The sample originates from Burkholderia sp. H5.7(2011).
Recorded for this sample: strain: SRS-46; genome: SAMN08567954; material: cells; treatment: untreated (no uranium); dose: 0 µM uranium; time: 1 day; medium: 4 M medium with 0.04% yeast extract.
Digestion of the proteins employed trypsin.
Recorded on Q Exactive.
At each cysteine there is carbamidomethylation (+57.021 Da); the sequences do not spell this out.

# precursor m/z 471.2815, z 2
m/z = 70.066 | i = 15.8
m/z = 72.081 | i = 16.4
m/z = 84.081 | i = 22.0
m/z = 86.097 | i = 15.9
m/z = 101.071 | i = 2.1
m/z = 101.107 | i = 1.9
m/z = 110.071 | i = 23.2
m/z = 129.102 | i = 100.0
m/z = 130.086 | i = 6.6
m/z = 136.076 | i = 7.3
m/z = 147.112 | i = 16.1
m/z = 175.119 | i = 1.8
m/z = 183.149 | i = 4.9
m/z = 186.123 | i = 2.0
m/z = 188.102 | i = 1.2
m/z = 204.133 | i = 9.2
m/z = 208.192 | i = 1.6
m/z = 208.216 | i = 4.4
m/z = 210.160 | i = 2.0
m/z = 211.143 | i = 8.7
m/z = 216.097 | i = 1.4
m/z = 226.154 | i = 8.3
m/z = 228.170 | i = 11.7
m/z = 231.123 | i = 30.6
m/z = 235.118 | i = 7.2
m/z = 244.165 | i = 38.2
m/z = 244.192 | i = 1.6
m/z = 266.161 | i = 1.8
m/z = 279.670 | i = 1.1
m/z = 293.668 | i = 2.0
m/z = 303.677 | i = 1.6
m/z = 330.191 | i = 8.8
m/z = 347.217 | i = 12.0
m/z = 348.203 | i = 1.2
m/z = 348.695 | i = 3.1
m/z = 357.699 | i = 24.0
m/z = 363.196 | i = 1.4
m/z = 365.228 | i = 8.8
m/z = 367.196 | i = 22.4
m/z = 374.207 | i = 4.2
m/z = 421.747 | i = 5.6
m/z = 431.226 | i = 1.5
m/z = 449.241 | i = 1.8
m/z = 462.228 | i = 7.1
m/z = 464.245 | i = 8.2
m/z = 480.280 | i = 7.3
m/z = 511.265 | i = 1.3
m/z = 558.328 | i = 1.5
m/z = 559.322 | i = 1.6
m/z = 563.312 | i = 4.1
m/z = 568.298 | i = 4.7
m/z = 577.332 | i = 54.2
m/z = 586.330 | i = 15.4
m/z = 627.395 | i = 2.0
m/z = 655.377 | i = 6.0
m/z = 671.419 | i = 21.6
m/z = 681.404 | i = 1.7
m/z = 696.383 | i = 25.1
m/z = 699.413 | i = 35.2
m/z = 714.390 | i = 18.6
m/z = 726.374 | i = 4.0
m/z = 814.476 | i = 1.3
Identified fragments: 147.11 y1; 204.13 y2; 367.20 y3; 480.28 y4; 577.33 y5; 714.39 y6; 357.70 y6(2+); 421.75 y7(2+); 228.17 b2; 365.23 b3; 129.10 y1-H2O; 130.09 y1-NH3; 186.12 y2-H2O; 210.16 b2-H2O; 211.14 b2-NH3; 347.22 b3-H2O; 348.20 b3-NH3; 279.67 b5-NH3(2+); 235.12 internal-HP; 266.16 internal-KH; 374.21 internal-PIY; 431.23 internal-PIYG; 511.27 internal-HPIY; 70.07 imm P; 72.08 imm V; 84.08 imm K-NH3; 86.10 imm L/I; 101.11 imm K; 110.07 imm H; 136.08 imm Y
Shortlist:
1. VKHPIYGK (99%)
Modifications: none; Precursor error: -1.0 ppm; Share of listed intensity explained: 63%; Bond coverage: 7 of 7; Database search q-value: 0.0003; Order taken from the database: none